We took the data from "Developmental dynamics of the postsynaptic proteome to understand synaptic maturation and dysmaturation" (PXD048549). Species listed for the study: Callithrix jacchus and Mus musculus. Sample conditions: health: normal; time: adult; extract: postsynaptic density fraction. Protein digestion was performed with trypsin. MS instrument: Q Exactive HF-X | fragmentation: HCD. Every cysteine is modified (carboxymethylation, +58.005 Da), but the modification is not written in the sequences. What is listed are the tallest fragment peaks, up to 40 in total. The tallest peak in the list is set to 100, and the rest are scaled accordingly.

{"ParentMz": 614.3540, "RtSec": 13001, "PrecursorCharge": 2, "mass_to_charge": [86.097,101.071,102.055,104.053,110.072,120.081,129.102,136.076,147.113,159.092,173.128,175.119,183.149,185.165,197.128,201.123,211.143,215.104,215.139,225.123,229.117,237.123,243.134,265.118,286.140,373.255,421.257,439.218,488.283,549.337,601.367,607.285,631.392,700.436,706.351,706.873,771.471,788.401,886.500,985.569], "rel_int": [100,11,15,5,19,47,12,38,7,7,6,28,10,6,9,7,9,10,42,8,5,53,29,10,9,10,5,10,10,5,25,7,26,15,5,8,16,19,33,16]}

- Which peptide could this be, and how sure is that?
  ELVDAVLDVVR (99%)

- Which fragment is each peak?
  imm L/I: 86.097
a1+: 102.055
y1+: 175.119
int(LD-CO): 201.123
int(VD): 215.104
a2+: 215.139
b2-H2O+: 225.123
int(LD): 229.117
b2+: 243.134
int(VDA): 286.140
y3+: 373.255
b4-H2O+: 439.218
y4+: 488.283
y5+: 601.367
y6+: 700.436
y7+: 771.471
y8+: 886.500
y9+: 985.569

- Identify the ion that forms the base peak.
  The peak at m/z 86.097 belongs to imm L/I, i.e. the immonium ion of leucine or isoleucine.

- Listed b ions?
  b2.

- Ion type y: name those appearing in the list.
  y1, y3, y4, y5, y6, y7, y8 and y9.

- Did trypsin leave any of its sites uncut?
  None present.